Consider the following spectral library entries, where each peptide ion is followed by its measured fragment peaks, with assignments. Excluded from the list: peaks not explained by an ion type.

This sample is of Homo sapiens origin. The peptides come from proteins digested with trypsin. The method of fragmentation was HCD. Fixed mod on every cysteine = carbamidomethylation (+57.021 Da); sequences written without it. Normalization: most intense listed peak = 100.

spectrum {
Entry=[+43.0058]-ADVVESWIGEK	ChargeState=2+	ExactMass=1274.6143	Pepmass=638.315
m/z:333.177, height:100, ion:y3
m/z:230.077, height:98, ion:b2
m/z:329.146, height:89, ion:b3
m/z:159.092, height:63, ion:immonium W
m/z:848.416, height:58, ion:y7
m/z:446.261, height:58, ion:y4
m/z:301.151, height:57, ion:a3
m/z:115.050, height:53, ion:b1
m/z:947.483, height:51, ion:y8
m/z:143.118, height:47, ion:internal IG-CO
m/z:719.372, height:46, ion:y6
m/z:147.113, height:34, ion:y1
m/z:274.119, height:27, ion:internal SW
m/z:385.151, height:26, ion:internal ESW-H2O
m/z:129.102, height:25, ion:y1-H2O
m/z:187.071, height:23, ion:internal GE
m/z:632.340, height:22, ion:y5
m/z:187.108, height:21, ion:internal DV-CO
m/z:229.118, height:17, ion:internal VE
m/z:403.161, height:17, ion:internal ESW
m/z:428.214, height:16, ion:b4
m/z:130.086, height:15, ion:y1-NH3
m/z:316.150, height:15, ion:y3-NH3
m/z:258.145, height:14, ion:y2-H2O
m/z:830.406, height:13, ion:y7-H2O
m/z:171.149, height:13, ion:internal VV-CO
m/z:276.155, height:12, ion:y2
m/z:246.124, height:10, ion:internal SW-CO
m/z:215.102, height:7, ion:internal DV
m/z:502.230, height:6, ion:internal VESW
m/z:300.156, height:6, ion:internal IGE
m/z:387.204, height:5, ion:internal SWI
m/z:201.123, height:5, ion:internal VE-CO
m/z:159.076, height:5, ion:internal GE-CO
m/z:199.144, height:5, ion:internal VV
m/z:1046.552, height:5, ion:y9
m/z:557.257, height:4, ion:b5
m/z:701.362, height:4, ion:y6-H2O
m/z:102.055, height:4, ion:immonium E
m/z:929.478, height:4, ion:y8-H2O
m/z:315.167, height:3, ion:y3-H2O
m/z:1161.577, height:3, ion:y10
m/z:516.246, height:3, ion:internal ESWI
m/z:626.282, height:3, ion:b6-H2O
m/z:171.112, height:3, ion:internal IG
m/z:314.170, height:3, ion:internal DVV
m/z:615.315, height:3, ion:y5-NH3
m/z:428.250, height:3, ion:y4-H2O
m/z:328.186, height:3, ion:internal VVE
m/z:357.192, height:3, ion:internal WIG
m/z:217.082, height:2, ion:internal ES
}
ID confidence: 99%

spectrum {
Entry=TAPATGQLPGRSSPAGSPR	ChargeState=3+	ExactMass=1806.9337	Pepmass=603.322
m/z:734.390, height:100, ion:y15²⁺
m/z:169.098, height:48, ion:internal AP
m/z:141.103, height:48, ion:internal AP-CO
m/z:534.784, height:41, ion:y11²⁺
m/z:769.909, height:35, ion:y16²⁺
m/z:145.098, height:34, ion:a2
m/z:683.866, height:32, ion:y14²⁺
m/z:818.436, height:32, ion:y17²⁺
m/z:584.317, height:26, ion:y6
m/z:1051.532, height:25, ion:y11-NH3
m/z:173.093, height:19, ion:b2
m/z:591.327, height:15, ion:y12²⁺
m/z:270.146, height:15, ion:b3
m/z:255.146, height:14, ion:y2-NH3
m/z:758.382, height:12, ion:y8
m/z:252.136, height:10, ion:b3-H2O
m/z:287.137, height:10, ion:internal TGQ
m/z:760.905, height:9, ion:y16-H2O²⁺
m/z:671.355, height:9, ion:y7
m/z:655.861, height:8, ion:y13²⁺+i
m/z:175.120, height:8, ion:y1
m/z:568.309, height:8, ion:internal PATGQL
m/z:416.228, height:7, ion:y4
m/z:455.226, height:7, ion:internal PATGQ
m/z:155.083, height:7, ion:b2-H2O
m/z:545.963, height:7, ion:y17³⁺
m/z:487.263, height:7, ion:y5
m/z:272.173, height:6, ion:y2
m/z:725.886, height:6, ion:b16²⁺+i
m/z:655.357, height:6, ion:y13²⁺
m/z:226.120, height:6, ion:internal PAG
m/z:725.387, height:5, ion:b16²⁺
m/z:526.273, height:5, ion:y11-NH3²⁺
m/z:186.089, height:4, ion:internal GQ
m/z:269.125, height:4, ion:internal TGQ-H2O
m/z:311.185, height:4, ion:internal PGR
m/z:410.203, height:3, ion:internal PAGSP
m/z:646.839, height:3, ion:y13-NH3²⁺
m/z:954.477, height:2, ion:y10-NH3
m/z:400.222, height:2, ion:internal TGQL
m/z:292.663, height:2, ion:y6²⁺
m/z:327.168, height:2, ion:internal PATG
m/z:740.375, height:2, ion:y8-H2O
m/z:159.078, height:2, ion:internal TG
m/z:582.814, height:2, ion:y12-NH3²⁺
m/z:342.181, height:2, ion:y3-NH3
m/z:313.153, height:2, ion:internal SPAG
m/z:675.354, height:2, ion:y14-NH3²⁺
m/z:240.136, height:1, ion:internal APA
m/z:566.307, height:1, ion:y6-H2O
m/z:158.093, height:1, ion:y1-NH3
m/z:323.174, height:1, ion:b4-H2O
m/z:485.248, height:1, ion:internal PGRSS
m/z:230.115, height:1, ion:internal ATG
m/z:212.104, height:1, ion:internal ATG-H2O
}
ID confidence: 99%